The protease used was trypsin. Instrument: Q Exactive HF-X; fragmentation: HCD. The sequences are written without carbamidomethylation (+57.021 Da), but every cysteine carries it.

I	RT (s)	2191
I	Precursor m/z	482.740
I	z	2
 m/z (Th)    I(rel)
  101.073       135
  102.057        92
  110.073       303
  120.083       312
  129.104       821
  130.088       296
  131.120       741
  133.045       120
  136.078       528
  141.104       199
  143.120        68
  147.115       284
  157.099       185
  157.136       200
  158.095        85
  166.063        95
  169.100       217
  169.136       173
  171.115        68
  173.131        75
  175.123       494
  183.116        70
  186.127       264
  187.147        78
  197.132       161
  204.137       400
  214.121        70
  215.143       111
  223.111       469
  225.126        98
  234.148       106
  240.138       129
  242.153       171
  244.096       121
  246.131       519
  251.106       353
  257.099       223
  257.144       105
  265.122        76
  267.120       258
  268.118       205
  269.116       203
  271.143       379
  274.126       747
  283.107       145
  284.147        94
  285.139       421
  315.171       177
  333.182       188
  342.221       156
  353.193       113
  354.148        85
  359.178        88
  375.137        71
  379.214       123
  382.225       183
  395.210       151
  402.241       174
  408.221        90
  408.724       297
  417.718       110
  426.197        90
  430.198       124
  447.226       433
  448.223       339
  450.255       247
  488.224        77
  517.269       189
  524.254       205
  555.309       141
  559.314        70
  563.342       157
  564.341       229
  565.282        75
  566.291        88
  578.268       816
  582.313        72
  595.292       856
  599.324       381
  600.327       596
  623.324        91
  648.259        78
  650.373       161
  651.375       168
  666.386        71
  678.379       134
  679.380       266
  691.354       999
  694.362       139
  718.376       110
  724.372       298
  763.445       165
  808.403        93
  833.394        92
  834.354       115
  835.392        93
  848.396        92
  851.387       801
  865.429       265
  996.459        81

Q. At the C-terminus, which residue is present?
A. Lysine (K)

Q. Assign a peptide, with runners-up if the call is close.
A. ICIMNEGK, 99%

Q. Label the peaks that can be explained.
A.
147.12  y1
204.14  y2
333.18  y3
447.23  y4
578.27  y5
691.35  y6
851.39  y7
426.20  y7 2+
274.13  b2
129.10  y1-H2O
130.09  y1-NH3
186.13  y2-H2O
315.17  y3-H2O
430.20  y4-NH3
834.35  y7-NH3
246.13  a2
359.18  int(IMN)
375.14  int(MNE)
488.22  int(IMNE)
102.06  E immonium
133.05  C(cam) immonium
Apparently also in the isolation window: VGNVFSADR, 2+, precursor 482.75. Ions: b2 157.10, y1 175.12, b3 271.14, y4 448.22, y5 595.29, y6 694.36, y7 808.40, y8 865.43